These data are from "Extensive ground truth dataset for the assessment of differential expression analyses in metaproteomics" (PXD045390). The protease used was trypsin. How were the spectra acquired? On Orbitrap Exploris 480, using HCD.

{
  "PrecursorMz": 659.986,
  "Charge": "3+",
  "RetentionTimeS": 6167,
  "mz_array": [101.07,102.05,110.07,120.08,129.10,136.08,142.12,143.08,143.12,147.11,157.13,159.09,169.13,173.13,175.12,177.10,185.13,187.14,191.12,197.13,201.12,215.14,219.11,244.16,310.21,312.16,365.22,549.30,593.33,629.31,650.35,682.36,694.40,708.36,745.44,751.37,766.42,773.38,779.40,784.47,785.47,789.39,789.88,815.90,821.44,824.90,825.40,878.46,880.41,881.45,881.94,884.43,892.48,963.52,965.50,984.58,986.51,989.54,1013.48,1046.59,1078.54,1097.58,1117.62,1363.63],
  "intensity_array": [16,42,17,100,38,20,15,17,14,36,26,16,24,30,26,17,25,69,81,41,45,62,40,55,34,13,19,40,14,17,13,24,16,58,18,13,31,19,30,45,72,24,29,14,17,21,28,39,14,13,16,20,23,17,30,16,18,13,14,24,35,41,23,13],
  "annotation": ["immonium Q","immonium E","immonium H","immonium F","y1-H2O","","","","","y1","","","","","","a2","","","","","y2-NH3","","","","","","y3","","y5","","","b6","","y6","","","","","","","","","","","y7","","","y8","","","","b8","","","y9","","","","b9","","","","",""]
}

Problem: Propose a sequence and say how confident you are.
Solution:
1. GFIHQVSDESGLDDLFAK 90%
Further peaks fit a co-eluting peptide: AAVDALEDAVFAK (2+, m/z 660.35): b2 143.08, y6 650.35, y7 779.40, y8 892.48, y9 963.52, y10 1078.54